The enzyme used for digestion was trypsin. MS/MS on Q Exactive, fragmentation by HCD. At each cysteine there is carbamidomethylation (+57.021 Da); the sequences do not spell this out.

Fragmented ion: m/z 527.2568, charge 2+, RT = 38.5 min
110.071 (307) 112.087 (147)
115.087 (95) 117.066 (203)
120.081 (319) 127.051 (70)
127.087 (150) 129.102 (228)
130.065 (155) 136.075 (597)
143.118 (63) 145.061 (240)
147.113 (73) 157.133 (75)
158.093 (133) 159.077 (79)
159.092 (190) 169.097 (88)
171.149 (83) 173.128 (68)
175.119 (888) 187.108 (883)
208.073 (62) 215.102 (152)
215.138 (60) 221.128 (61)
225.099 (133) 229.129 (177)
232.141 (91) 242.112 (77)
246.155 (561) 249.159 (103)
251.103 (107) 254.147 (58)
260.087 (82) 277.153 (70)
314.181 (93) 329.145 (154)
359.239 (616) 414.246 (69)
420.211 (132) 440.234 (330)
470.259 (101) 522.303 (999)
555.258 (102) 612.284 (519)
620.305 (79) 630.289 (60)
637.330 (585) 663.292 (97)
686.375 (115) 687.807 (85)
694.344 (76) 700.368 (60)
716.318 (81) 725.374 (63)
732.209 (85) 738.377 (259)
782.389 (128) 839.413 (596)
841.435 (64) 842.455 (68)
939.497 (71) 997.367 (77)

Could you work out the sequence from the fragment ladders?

Given a precursor m/z of 527.2568 and a charge of 2+, the neutral mass equals 1052.499 Da.

y ions in order from the C-terminus, measured from water plus a proton (19.018):
y1 175.119: +156.101 = R
y2 232.141: +57.022 = G
y4 440.234: +208.093 = a gap that could be A + H
y5 555.258: +115.024 = D
y6 612.284: +57.026 = G
y7 725.374: +113.090 = L/I
y8 782.389: +57.015 = G
y9 839.413: +57.024 = G
Intact peptide (MH+) less the final y ion: 214.09 = a gap that could be D + V

From the N-terminus, the b series, with one proton (1.007) as its origin:
b2 215.102: +214.095 = a gap that could be D + V
b 329.145: +114.043 = maybe N, or G + G

The steps fix (214.095 Da)GGLGD(208.093 Da)GR, where a mass stands for residues that they leave open. Leu and Ile weigh the same, so both are written L.

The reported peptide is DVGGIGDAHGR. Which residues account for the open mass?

- DV: calculated 214.095, observed 214.095
- AH: calculated 208.096, observed 208.093
Its calculated mass is 1052.500 Da, and the precursor gives 1052.499.

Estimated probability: 0.99
Marked peaks:
175.119  y1
187.108  a2
839.413  y9
612.284  y6
440.234  y4
110.071  imm(H)
329.145  b4
215.102  b2
112.087  imm(R-NH3)
158.093  y1-NH3
420.211  y9++
782.389  y8
555.258  y5
232.141  y2
725.374  y7